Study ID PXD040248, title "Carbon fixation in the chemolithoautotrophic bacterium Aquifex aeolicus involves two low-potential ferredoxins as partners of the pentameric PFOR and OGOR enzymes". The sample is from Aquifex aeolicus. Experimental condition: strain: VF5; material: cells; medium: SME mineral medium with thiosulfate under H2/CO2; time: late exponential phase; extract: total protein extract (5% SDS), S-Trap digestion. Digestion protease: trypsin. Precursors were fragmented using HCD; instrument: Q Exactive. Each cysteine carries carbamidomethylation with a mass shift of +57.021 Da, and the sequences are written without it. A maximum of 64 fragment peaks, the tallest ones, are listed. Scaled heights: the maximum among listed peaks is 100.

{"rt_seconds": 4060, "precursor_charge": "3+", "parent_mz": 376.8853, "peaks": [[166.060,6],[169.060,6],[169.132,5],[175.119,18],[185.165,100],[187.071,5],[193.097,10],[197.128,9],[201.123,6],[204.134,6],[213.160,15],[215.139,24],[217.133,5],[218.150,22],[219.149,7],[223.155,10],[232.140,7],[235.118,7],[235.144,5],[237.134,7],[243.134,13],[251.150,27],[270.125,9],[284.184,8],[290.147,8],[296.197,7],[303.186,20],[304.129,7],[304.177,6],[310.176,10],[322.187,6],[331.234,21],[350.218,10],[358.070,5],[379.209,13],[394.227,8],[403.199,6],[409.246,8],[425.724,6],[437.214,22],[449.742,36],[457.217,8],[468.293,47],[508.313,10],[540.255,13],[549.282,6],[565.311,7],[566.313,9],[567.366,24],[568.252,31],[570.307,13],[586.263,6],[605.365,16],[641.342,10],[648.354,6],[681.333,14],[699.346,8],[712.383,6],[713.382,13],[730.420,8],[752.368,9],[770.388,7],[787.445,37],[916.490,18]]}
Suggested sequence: VIEGYVHLAK [0.99]
Mods: none; Formula: C53H85N13O14; Calculated monoisotopic mass: 1127.6339 Da; Matched intensity: 54%; Bond coverage: 7 of 9; Order not shown by the fragments: V1-I2, A9-K10
Ions assigned: 169.06 [internal EG-H2O] | 185.17 [a2] | 187.07 [internal EG] | 201.12 [y2-NH3] | 213.16 [b2] | 215.14 [internal IE-CO] | 218.15 [y2] | 223.16 [internal HL-CO] | 237.13 [internal VH] | 243.13 [internal IE] | 251.15 [internal HL] | 284.18 [y5++] | 322.19 [internal HLA] | 331.23 [y3] | 350.22 [internal VHL] | 394.23 [y7++] | 449.74 [y8-H2O++] | 457.22 [internal GYVH] | 468.29 [y4] | 567.37 [y5] | 730.42 [y6] | 787.45 [y7] | 916.49 [y8]